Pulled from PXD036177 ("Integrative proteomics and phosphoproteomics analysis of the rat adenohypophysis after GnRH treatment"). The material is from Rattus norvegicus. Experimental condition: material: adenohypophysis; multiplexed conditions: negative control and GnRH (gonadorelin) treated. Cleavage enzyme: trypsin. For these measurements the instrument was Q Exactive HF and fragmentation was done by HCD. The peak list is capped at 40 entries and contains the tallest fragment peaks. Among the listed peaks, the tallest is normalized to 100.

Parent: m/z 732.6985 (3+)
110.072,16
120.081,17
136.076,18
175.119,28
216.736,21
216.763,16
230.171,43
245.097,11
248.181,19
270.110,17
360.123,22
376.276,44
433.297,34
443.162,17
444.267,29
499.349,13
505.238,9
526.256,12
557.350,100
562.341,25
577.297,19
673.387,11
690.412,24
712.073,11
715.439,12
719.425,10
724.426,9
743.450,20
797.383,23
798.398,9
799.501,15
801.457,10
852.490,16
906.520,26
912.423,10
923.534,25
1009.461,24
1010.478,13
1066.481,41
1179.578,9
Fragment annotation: 175.119 = y1, 577.297 = y5, 797.383 = y7, 912.423 = y8, 1009.461 = y9, 505.238 = y9²⁺, 1066.481 = y10, 1179.578 = y11, 444.267 = b2, 557.350 = b3, 270.110 = int GPD, 360.123 = int PM(ox)D, 136.076 = Imm-Y, 230.171 = tag ion
Plausible peptides:
#1 (tmt)-DVIPM(ox)DTLGPDGYSTVDR | secure
PTMs: a TMT 6/10/11-plex tag on the N-terminus and oxidation on M5; Calculated mass: 2195.0619 Da; Precursor error: +5.4 ppm; Bonds covered: 9 of 17; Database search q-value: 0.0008; Precursor neutral mass: 2195.074 Da; Order not shown by the fragments: D1-V2, P4-T7, G12-Y13, S14-D17